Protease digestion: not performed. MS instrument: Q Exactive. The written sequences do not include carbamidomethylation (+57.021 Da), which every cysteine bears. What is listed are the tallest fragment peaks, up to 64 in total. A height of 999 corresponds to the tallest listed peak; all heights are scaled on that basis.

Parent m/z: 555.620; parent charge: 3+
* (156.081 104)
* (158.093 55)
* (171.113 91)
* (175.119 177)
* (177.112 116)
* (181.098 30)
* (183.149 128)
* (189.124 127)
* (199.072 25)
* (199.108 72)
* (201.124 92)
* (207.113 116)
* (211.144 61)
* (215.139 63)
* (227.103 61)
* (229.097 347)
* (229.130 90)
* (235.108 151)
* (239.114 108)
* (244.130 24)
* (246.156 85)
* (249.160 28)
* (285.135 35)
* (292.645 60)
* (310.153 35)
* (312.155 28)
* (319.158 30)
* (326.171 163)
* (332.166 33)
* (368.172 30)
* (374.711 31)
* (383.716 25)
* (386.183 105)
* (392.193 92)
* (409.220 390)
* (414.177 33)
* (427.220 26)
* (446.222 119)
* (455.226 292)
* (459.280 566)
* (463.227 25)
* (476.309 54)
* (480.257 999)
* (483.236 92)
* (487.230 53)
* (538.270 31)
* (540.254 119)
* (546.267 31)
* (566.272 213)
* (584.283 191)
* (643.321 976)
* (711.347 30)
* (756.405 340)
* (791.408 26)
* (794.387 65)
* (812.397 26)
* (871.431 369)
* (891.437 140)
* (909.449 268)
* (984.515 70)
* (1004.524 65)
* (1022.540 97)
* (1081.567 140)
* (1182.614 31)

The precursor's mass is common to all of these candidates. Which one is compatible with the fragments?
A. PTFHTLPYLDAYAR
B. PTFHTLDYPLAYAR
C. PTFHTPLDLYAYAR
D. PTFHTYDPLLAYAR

Choice C, PTFHTPLDLYAYAR. Matches (b and y ions) = 11 for A, 11 for B, 17 for C and 10 for D.

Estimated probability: 99%
Fragment annotation: {"480.257": "y4", "643.321": "y5", "409.220": "y3", "871.431": "y7", "756.405": "y6", "455.226": "b8^2", "909.449": "b8", "566.272": "b5-H2O", "584.283": "b5", "175.119": "y1", "326.171": "int PLD", "235.108": "int YA", "891.437": "b8-H2O", "1081.567": "y9", "183.149": "int PL-CO", "446.222": "b8-H2O^2", "207.113": "int YA-CO", "239.114": "int HT", "386.183": "int TFH", "1022.540": "b9", "392.193": "y3-NH3", "483.236": "b4", "171.113": "a2", "229.130": "y2-NH3", "246.156": "y2", "199.108": "b2", "984.515": "y8", "1004.524": "b9-H2O", "211.144": "int PL", "292.645": "b5^2", "158.093": "y1-NH3", "487.230": "int TFHT", "285.135": "int FH", "332.166": "b6-H2O^2", "1182.614": "y10", "181.098": "b2-H2O", "368.172": "int TFH-H2O", "427.220": "int TPLD", "463.227": "y4-NH3"}